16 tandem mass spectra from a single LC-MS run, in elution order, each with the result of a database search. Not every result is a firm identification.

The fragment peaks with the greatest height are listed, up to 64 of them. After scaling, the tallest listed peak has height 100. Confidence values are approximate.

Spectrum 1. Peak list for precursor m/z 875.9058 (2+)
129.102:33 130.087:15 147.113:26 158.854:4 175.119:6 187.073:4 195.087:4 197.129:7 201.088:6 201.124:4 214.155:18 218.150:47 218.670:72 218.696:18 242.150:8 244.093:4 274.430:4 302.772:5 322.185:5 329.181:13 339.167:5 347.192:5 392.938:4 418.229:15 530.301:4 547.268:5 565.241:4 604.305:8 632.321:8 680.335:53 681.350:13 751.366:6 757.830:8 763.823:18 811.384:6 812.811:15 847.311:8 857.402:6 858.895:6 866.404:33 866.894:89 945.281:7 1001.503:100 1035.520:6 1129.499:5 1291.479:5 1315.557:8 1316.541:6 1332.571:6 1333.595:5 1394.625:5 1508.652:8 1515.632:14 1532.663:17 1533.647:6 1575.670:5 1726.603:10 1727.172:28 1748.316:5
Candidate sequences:
- QLNEDDRQFGEAEAK selected as M+1, probability 0.99
Fragment annotation:
866.89 → parent-NH3^2+
218.15 → y2
866.40 → parent-H2O^2+
129.10 → y1-H2O
147.11 → y1
214.16 → a2
1532.66 → b13
418.23 → y4
130.09 → y1-NH3
1515.63 → b13-NH3
329.18 → y3-H2O
1508.65 → y13
242.15 → b2
1315.56 → b11-NH3
757.83 → b13-H2O^2+
604.31 → y6
1035.52 → y9
751.37 → y7
1332.57 → b11
201.09 → int. EA
811.38 → y14^2+
339.17 → b3-NH3
547.27 → y5
1129.50 → b9-NH3
347.19 → y3
1394.63 → y12
201.12 → y2-NH3
565.24 → b9-NH3^2+
244.09 → int. NE
187.07 → int. GE

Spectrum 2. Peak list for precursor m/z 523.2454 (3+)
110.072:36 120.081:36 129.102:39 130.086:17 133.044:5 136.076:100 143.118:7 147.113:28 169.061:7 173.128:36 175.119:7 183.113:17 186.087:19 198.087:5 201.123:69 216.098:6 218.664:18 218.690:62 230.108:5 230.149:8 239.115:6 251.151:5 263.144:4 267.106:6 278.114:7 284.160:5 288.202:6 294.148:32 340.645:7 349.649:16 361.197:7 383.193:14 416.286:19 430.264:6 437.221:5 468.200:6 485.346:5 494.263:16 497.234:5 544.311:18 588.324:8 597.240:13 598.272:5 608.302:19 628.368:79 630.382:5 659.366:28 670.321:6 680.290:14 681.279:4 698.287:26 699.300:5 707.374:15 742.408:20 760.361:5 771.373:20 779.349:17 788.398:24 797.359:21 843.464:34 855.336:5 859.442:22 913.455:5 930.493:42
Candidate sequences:
- C[+57.0215]GIHETVYNSIM[+15.9949]K, probability 0.99
Fragment annotation:
136.08 → Imm-Y
129.10 → y1-H2O
110.07 → Imm-H
294.15 → y2
147.11 → y1
698.29 → b6
797.36 → b7
771.37 → y6
608.30 → y5
544.31 → y5-CH4SO
779.35 → b7-H2O
130.09 → y1-NH3
494.26 → y4
349.65 → b6^2+
707.37 → y6-CH4SO
597.24 → b5
230.15 → y2-CH4SO
340.65 → b6-H2O^2+
430.26 → y4-CH4SO
468.20 → b4
133.04 → a1

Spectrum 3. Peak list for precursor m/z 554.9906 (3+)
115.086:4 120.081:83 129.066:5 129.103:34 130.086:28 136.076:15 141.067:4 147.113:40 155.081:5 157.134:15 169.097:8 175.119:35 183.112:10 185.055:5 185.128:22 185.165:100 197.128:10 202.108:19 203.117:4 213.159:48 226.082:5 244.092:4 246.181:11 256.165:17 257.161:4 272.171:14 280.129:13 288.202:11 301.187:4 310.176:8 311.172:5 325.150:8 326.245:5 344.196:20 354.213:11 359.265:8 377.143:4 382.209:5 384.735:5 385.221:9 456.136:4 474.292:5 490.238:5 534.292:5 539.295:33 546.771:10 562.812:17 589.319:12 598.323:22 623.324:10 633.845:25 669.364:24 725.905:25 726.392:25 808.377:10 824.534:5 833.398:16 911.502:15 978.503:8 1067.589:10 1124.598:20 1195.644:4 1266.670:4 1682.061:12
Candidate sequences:
- IVLAAAGGVK[+57.0215]HDDLVK, probability 0.75
Fragment annotation:
185.17 → a2
213.16 → b2
147.11 → y1
129.10 → y1-H2O
130.09 → y1-NH3
633.85 → y12^2+
725.91 → y14^2+
669.36 → y13^2+
185.13 → int. LA
598.32 → y11^2+
1124.60 → y10
562.81 → y10^2+
256.17 → int. LAA
157.13 → int. LA-CO
911.50 → y7
589.32 → y5
246.18 → y2
1067.59 → y9
359.27 → y3
534.29 → y9^2+
129.07 → int. AG
474.29 → y4
326.25 → b3
1195.64 → y11
1266.67 → y12

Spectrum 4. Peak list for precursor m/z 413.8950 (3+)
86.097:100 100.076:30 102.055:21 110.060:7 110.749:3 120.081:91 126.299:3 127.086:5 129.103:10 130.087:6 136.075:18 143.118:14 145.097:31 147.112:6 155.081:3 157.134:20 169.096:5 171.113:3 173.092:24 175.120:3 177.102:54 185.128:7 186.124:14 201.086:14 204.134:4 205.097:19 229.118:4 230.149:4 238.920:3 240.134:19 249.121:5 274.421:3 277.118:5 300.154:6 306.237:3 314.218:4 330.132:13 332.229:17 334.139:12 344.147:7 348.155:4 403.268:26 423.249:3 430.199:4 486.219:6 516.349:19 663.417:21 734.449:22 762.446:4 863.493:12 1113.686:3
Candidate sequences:
- ATGFEAFLAK[+57.0215]K, probability 0.75
Fragment annotation:
86.10 → Imm-L/I
120.08 → Imm-F
177.10 → int. GF-CO
145.10 → a2
403.27 → y3
173.09 → b2
734.45 → y6
102.06 → Imm-E
663.42 → y5
157.13 → int. LA-CO
516.35 → y4
205.10 → int. GF
332.23 → y2
201.09 → int. EA
863.49 → y7
334.14 → int. GFE
129.10 → y1-H2O
185.13 → int. LA
147.11 → y1
130.09 → y1-NH3
249.12 → int. FE-CO
277.12 → int. FE
348.16 → int. FEA
314.22 → y2-H2O
423.25 → y7-H2O^2+
155.08 → b2-H2O

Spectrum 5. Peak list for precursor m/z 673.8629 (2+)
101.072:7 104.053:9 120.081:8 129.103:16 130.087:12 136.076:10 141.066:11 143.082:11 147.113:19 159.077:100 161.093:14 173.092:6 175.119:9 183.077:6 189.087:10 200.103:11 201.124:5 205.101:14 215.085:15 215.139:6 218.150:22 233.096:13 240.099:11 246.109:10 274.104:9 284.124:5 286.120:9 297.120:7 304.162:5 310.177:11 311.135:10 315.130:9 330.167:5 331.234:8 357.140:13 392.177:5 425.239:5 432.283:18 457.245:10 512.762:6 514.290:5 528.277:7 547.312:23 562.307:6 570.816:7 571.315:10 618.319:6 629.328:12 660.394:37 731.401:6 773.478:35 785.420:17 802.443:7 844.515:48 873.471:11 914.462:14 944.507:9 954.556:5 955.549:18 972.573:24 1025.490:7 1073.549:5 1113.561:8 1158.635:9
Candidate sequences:
- [+57.0215]-TSEQALLDTIAK, probability 0.55
- TSE[+57.0215]QALLDTIAK, probability 0.15
Localization is not certain.
Fragment annotation (best match):
159.08 → b1
844.52 → y8
660.39 → y6
773.48 → y7
972.57 → y9
547.31 → y5
218.15 → y2
147.11 → y1
955.55 → y9-NH3
432.28 → y4
129.10 → y1-H2O
357.14 → b3-H2O
130.09 → y1-NH3
200.10 → int. QA
246.11 → b2
331.23 → y3
101.07 → Imm-Q
215.14 → int. TI
330.17 → int. LDT
201.12 → y2-NH3
954.56 → y9-H2O

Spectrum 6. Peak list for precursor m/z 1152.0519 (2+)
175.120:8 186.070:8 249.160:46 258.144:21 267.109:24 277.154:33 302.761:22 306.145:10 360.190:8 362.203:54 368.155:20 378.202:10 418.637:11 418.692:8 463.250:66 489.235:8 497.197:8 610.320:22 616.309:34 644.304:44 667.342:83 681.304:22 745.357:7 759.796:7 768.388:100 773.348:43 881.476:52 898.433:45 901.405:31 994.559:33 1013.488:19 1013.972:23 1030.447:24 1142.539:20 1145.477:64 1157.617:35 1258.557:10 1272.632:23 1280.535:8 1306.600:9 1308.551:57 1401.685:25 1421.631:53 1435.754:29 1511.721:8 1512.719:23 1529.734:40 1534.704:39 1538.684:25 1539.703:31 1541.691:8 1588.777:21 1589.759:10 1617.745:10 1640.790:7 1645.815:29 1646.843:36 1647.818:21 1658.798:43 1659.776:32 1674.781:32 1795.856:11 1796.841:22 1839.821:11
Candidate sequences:
- YITEHEQEDYLLTGFTSQK selected as M+1, probability 0.99
Fragment annotation:
768.39 → y7
667.34 → y6
463.25 → y4
1145.48 → b9
1308.55 → b10
362.20 → y3
1421.63 → b11
881.48 → y8
249.16 → a2
898.43 → y15^2+
644.30 → b5
1658.80 → y14
773.35 → b6
1529.73 → y13
1534.70 → b12
1157.62 → y10
616.31 → a5
994.56 → y9
277.15 → b2
1674.78 → b14-H2O
901.41 → b7
1401.69 → y12
1030.45 → b8
267.11 → int. EH
1272.63 → y11
1512.72 → y13-NH3
610.32 → y5
258.14 → y2-NH3
368.16 → int. TEH
1142.54 → parent-H2O^2+
1013.49 → y17^2+
1839.82 → b15
1795.86 → y15
306.15 → int. TGF
1617.75 → b13-H2O
378.20 → b3
489.24 → b4-H2O
1511.72 → y13-H2O
497.20 → int. TEHE
1280.54 → a10
360.19 → b3-H2O
745.36 → a6
1640.79 → y14-H2O

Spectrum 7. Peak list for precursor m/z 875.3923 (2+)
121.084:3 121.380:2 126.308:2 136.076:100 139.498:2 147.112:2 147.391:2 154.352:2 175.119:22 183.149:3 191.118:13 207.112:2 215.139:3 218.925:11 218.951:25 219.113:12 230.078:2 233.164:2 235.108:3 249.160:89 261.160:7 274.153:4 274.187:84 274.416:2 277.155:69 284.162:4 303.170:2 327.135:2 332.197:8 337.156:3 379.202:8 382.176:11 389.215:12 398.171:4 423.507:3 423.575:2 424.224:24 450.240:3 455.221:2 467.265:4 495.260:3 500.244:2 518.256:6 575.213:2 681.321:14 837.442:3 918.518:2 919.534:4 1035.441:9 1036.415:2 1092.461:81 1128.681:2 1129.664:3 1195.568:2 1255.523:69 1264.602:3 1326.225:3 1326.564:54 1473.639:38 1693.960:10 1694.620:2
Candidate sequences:
- YLFAYGN[-17.0265]QEYEDVR, probability 0.65
- YLFAYGNQ[-17.0265]EYEDVR, probability 0.05
Localization is not certain.
Fragment annotation (best match):
136.08 → Imm-Y
249.16 → a2
274.19 → y2
1092.46 → y9
1255.52 → y10
277.16 → b2
1326.56 → y11
1473.64 → y12
424.22 → b3
175.12 → y1
681.32 → y5
191.12 → int. FA-CO
389.22 → y3
219.11 → int. FA
382.18 → int. FAY
1035.44 → y8
332.20 → int. LFA
261.16 → int. LF
518.26 → y4
467.27 → a4
495.26 → b4
235.11 → int. AY
207.11 → int. AY-CO
233.16 → int. LF-CO
500.24 → y4-H2O

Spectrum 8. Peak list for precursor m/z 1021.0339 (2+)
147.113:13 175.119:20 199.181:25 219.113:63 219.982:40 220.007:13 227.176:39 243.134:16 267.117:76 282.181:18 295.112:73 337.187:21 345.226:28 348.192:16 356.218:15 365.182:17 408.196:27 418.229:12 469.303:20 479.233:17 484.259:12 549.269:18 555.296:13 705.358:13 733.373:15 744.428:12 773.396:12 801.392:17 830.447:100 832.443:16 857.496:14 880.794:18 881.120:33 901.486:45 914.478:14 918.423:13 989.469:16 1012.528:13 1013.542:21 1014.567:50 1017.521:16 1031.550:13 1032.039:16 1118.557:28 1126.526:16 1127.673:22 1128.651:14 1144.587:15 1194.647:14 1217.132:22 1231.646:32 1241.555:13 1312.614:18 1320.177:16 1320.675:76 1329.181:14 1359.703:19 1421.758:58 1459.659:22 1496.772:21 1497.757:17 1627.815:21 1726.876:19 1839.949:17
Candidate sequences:
- LESAFN[+0.9840]ALEAHIIEVQQK, probability 0.30
- NHLNAEIWIRGYERNR, probability 0.10
Fragment annotation (best match):
243.13 → b2
1194.65 → y10
1012.53 → parent-NH3^2+
147.11 → y1
744.43 → y6

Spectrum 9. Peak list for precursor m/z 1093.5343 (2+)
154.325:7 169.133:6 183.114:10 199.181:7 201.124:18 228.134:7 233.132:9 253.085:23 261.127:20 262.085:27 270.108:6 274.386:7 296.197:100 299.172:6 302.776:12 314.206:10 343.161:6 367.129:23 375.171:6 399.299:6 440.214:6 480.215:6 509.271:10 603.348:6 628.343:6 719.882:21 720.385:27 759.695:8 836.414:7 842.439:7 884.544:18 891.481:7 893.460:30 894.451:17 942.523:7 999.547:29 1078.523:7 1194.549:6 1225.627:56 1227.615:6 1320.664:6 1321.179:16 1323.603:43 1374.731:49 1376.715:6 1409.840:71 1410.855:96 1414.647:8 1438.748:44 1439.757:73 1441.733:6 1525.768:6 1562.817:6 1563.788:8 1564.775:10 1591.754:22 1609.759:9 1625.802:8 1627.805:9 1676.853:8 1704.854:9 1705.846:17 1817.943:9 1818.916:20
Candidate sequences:
- DLGGQSTTQDFTRAIILNM[+15.9949]S selected as M+2, probability 0.85
Fragment annotation:
367.13 → y3
253.09 → y2
201.12 → a2
1705.85 → b16 iso1
1817.94 → b17
1704.85 → b16
1676.85 → a16
480.22 → y4
343.16 → b4
1525.77 → y13
1562.82 → y14-CH4SO

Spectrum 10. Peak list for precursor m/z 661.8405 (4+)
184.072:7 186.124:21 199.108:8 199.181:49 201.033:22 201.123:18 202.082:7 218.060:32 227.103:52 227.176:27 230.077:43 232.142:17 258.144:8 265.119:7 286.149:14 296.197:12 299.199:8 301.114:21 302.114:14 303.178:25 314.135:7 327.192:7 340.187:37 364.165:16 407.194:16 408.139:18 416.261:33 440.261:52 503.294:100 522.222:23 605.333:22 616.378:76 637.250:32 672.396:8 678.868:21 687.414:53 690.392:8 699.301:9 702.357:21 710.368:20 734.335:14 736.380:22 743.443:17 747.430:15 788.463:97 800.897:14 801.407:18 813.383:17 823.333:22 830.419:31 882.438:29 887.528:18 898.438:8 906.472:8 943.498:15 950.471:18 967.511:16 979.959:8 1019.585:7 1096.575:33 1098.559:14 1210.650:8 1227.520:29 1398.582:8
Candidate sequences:
- NDANPATHC[+57.0215]FVTSPELVTALSIAGR selected as M+3, probability 0.90
Fragment annotation:
503.29 → y5
788.46 → y8
616.38 → y6
687.41 → y7
230.08 → b2
340.19 → int. PEL
416.26 → y4
1227.52 → b11
303.18 → y3
301.11 → b3
887.53 → y9
232.14 → y2
286.15 → y3-NH3
699.30 → b13-H2O^2+
1398.58 → b13-NH3
202.08 → a2
314.14 → int. SPE

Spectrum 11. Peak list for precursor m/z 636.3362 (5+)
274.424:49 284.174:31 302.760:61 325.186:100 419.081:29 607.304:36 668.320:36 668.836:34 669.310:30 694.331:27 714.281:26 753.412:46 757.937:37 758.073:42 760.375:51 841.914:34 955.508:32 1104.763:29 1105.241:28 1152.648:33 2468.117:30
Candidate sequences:
- IPVNATFQTVVPNIYAIGDC[+57.0215]IHGPMLAHK selected as M+1, probability 0.55
Fragment annotation:
325.19 → int. PNI
760.38 → y14^2+
753.41 → y7
668.32 → y12^2+
841.91 → y15^2+
1152.65 → b11-H2O
284.17 → y2

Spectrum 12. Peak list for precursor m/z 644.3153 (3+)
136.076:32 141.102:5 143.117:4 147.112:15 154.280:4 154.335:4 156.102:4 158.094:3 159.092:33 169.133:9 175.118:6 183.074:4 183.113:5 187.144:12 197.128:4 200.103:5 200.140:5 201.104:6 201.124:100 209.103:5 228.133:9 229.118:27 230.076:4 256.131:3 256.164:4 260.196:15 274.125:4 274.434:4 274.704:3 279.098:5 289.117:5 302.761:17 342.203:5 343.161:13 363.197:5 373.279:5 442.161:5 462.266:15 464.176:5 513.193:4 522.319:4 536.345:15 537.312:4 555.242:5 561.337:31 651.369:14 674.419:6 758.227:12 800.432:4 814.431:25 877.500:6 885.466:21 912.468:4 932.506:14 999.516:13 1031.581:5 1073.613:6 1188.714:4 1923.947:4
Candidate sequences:
- DILNDSSWNAYDYIIK selected as M+1, probability 0.98
Fragment annotation:
201.12 → a2
159.09 → Imm-W
136.08 → Imm-Y
229.12 → b2
814.43 → y6
885.47 → y7
147.11 → y1
536.35 → y4
260.20 → y2
651.37 → y5
999.52 → y8
343.16 → int. LND
187.14 → y3^2+
228.13 → int. LN
342.20 → b3
464.18 → int. NAYD
442.16 → int. YDY
373.28 → y3
279.10 → int. YD
200.14 → int. LN-CO
555.24 → int. YDYI
513.19 → int. AYDY
230.08 → int. ND

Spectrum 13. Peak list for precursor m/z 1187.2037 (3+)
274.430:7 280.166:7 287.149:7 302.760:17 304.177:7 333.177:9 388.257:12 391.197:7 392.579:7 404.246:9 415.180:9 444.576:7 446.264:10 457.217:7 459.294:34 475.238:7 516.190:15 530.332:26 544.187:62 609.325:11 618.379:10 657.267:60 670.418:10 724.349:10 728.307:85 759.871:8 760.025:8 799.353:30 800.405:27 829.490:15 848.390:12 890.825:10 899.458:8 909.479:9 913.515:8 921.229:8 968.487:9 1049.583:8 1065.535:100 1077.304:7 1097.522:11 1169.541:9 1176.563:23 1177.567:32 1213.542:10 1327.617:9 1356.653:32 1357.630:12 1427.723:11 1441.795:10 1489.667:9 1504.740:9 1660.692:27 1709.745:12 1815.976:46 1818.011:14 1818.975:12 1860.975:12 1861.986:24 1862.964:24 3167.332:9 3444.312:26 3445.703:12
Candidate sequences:
- FRPTTTTYEDNYGYTMNFYQPMLDYLDAK selected as M+1, probability 0.85
Fragment annotation:
1065.54 → y9
1177.57 → y10-NH3 iso1
1356.65 → y11
1176.56 → y10-NH3
1709.75 → b14
1097.52 → b9
609.33 → y5
446.26 → y4
724.35 → y6
1489.67 → b12
968.49 → b8
333.18 → y3
304.18 → b2
287.15 → b2-NH3

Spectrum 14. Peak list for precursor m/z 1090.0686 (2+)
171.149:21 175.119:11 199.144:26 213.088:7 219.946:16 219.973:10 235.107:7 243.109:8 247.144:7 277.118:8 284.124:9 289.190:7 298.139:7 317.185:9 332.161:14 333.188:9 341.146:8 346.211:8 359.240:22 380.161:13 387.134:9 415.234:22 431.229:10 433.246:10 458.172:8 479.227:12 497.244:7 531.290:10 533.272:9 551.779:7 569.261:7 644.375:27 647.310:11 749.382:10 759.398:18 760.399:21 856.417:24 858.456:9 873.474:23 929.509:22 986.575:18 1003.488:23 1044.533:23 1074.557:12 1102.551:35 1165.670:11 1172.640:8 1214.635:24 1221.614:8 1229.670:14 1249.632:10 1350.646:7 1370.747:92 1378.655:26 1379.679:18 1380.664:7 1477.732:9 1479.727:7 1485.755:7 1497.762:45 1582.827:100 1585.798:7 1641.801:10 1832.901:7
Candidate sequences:
- VVFSYPDPTWLLLNAEGTR selected as M+1, probability 0.99
Fragment annotation:
1582.83 → y14
1370.75 → y12
199.14 → b2
873.47 → y8
415.23 → b4-H2O
760.40 → y7
171.15 → a2
986.58 → y9
647.31 → y6
175.12 → y1
433.25 → b4
533.27 → y5
333.19 → y3
1172.64 → y10
346.21 → b3
1485.76 → y13
1832.90 → y16

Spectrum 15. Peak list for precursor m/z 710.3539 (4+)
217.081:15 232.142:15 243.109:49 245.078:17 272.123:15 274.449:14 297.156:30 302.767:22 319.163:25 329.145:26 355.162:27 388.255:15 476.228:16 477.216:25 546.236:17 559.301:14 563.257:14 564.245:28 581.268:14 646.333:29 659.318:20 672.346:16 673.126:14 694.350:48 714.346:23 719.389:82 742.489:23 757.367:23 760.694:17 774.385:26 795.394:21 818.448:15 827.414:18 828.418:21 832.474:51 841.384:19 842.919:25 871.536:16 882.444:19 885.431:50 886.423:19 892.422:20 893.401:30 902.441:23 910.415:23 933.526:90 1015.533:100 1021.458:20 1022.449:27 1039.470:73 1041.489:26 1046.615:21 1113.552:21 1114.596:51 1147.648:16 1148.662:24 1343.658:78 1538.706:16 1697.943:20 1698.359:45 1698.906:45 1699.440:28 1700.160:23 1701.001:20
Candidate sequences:
- QHLDSLTDEIGNAVNDVLQQSGAFHK selected as M+2, probability 0.98
Fragment annotation:
1015.53 → y9
1343.66 → y12
1039.47 → b9
1114.60 → y10
885.43 → y8-NH3
243.11 → int. GNA
694.35 → b6
893.40 → b8-NH3
646.33 → y6
564.25 → b5-NH3
1022.45 → b9-NH3
329.15 → int. VND
774.39 → y7
477.22 → b4-NH3
842.92 → y16^2+
902.44 → y8
757.37 → y7-NH3
910.42 → b8
795.39 → b7
892.42 → b8-H2O
1021.46 → b9-H2O
245.08 → int. DE
672.35 → y12^2+
476.23 → b4-H2O
217.08 → int. TD
559.30 → y5
563.26 → b5-H2O
581.27 → b5

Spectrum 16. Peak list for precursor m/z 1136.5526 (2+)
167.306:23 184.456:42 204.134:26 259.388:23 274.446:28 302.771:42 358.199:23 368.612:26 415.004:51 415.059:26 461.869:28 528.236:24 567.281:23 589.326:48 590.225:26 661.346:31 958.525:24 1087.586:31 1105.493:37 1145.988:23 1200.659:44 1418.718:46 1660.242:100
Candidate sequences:
- DMITM[+15.9949]MLSMLEGNVVNGTIGK selected as M+2, probability 0.65
- DM[+15.9949]ITMMLSMLEGNVVNGTIGK selected as M+2, probability 0.15
- DMITMM[+15.9949]LSMLEGNVVNGTIGK selected as M+2, probability 0.05
Localization is not certain.
Fragment annotation (best match):
589.33 → y6
1418.72 → y14
1200.66 → y12
1087.59 → y11
204.13 → y2
590.23 → b5-H2O
958.53 → y10

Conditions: Sample origin: Drosophila melanogaster. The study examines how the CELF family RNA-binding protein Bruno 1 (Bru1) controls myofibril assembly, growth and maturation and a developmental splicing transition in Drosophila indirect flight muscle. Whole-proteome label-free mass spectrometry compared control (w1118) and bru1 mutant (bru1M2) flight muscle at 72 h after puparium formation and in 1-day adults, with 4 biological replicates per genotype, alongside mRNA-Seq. Sample details: material: flight muscle. Enzyme used for proteolysis: trypsin. Instrument: Q Exactive HF, HCD.